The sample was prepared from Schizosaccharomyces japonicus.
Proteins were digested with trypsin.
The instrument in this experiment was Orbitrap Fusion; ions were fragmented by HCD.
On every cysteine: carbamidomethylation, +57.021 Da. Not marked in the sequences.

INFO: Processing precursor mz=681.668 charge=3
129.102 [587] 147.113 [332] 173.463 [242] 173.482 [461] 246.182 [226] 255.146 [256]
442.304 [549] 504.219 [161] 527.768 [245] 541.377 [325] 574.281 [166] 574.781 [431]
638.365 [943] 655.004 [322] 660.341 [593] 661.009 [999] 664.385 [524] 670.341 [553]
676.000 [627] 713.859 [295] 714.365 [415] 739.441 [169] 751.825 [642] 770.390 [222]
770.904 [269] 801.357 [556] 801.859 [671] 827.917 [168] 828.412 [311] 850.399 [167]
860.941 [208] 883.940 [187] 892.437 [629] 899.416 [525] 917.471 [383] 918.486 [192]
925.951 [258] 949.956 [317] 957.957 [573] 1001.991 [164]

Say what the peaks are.
147.113 (y1), 246.182 (y2), 442.304 (y4), 541.377 (y5), 917.471 (y8), 527.768 (y9^2), 670.341 (y12^2), 713.859 (y13^2), 770.390 (y14^2), 827.917 (y15^2), 892.437 (y16^2), 957.957 (y17^2), 504.219 (b4), 751.825 (b13^2), 801.357 (b14^2), 899.416 (b16^2), 129.102 (y1-H2O), 739.441 (y7-CH4SO), 925.951 (y17-CH4SO^2), 660.341 (precursor-CH4SO^3), 676.000 (precursor-NH3^3), 714.365 (y13^2 iso1), 801.859 (b14^2 iso1), 828.412 (y15^2 iso1)

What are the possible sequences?
KMEDLSPSTHNM[+15.9949]DVPVVK - near certain

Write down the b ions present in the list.
b4, b13, b14 and b16.

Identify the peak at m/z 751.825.
The m/z 751.825 peak is b13^2, meaning the first 13 residues (KMEDLSPSTHNMD), charge 2+.